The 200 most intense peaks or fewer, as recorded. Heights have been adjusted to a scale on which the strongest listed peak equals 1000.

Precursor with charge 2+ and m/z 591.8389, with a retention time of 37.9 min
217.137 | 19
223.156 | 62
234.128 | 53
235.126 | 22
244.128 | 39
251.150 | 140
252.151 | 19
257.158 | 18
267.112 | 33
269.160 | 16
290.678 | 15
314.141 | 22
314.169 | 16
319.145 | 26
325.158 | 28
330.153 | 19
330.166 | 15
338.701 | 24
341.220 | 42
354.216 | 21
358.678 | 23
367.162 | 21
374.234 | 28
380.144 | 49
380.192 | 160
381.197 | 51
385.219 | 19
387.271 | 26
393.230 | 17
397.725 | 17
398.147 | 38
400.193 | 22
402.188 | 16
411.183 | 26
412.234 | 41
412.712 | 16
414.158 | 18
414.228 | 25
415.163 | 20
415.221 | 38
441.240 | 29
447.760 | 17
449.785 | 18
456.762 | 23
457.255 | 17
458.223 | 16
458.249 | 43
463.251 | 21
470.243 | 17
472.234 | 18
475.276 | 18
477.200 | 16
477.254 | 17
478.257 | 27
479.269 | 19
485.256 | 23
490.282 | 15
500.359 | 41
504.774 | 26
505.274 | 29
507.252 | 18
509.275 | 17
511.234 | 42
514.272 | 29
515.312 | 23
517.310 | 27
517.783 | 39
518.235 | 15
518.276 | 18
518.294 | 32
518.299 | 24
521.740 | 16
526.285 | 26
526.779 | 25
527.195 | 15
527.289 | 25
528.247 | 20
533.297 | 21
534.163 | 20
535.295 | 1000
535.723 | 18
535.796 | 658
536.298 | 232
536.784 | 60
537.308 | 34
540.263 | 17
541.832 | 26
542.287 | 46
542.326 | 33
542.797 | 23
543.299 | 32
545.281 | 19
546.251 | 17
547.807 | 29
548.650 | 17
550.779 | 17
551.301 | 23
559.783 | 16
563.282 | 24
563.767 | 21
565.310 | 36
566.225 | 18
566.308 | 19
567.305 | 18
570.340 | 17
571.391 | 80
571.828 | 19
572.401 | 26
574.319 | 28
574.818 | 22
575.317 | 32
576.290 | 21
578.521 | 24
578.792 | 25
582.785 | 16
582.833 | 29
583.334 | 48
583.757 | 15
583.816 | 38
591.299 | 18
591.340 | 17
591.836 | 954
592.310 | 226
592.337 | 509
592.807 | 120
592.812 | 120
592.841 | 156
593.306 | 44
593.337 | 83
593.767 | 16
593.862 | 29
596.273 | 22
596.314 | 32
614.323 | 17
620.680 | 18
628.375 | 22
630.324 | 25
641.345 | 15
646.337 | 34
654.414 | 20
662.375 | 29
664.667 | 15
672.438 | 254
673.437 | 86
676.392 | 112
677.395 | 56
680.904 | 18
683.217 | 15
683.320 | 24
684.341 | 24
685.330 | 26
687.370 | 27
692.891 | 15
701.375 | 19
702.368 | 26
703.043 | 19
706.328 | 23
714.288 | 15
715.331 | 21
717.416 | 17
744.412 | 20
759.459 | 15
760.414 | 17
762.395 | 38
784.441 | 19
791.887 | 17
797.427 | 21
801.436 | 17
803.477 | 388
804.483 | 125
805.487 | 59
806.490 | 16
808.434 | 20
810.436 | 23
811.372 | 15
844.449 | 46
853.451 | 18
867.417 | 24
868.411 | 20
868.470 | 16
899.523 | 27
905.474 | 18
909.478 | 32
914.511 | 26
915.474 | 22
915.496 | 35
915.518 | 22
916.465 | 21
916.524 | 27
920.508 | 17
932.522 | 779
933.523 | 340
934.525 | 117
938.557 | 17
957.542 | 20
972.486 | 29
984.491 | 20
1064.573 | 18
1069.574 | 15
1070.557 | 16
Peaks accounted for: 223.156 [a2] | 251.150 [b2] | 252.151 [b2 13C] | 257.158 [y2-NH3] | 380.192 [b3] | 381.197 [b3 13C] | 387.271 [y3] | 398.147 [int. HEM] | 458.249 [y8-NH3(2+)] | 500.359 [y4] | 504.774 [b9(2+)] | 505.274 [b9(2+) 13C] | 511.234 [b4] | 526.285 [y9-H2O(2+)] | 526.779 [y9-NH3(2+)] | 535.295 [y9(2+)] | 535.796 [y9(2+) 13C] | 536.298 [y9(2+) 13C2] | 571.391 [y5] | 582.833 [p-H2O(2+)] | 591.836 [p(2+)] | 592.337 [p(2+) 13C] | 592.841 [p(2+) 13C2] | 593.337 [p(2+) 13C3] | 672.438 [y6] | 673.437 [y6 13C] | 683.320 [b6] | 803.477 [y7] | 804.483 [y7 13C] | 805.487 [y7 13C2] | 806.490 [y7 13C3] | 909.478 [b8] | 914.511 [y8-H2O] | 915.496 [y8-NH3] | 915.518 [y8-H2O 13C] | 932.522 [y8] | 933.523 [y8 13C] | 934.525 [y8 13C2] | 1069.574 [y9]
First choice: IHEMTALLVR (prob. 0.99)
PTMs: none
Chemical formula: C52H91N15O14S
Calculated monoisotopic mass: 1181.6591 Da

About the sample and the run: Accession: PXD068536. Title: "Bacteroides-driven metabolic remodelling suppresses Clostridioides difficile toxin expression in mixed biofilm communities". The sample derives from Phocaeicola dorei CL02T00C15. Conditions of this sample: strain: CL02T00C15; medium: SAB+ broth. The proteins were cleaved with trypsin. Instrument for these spectra: timsTOF Pro.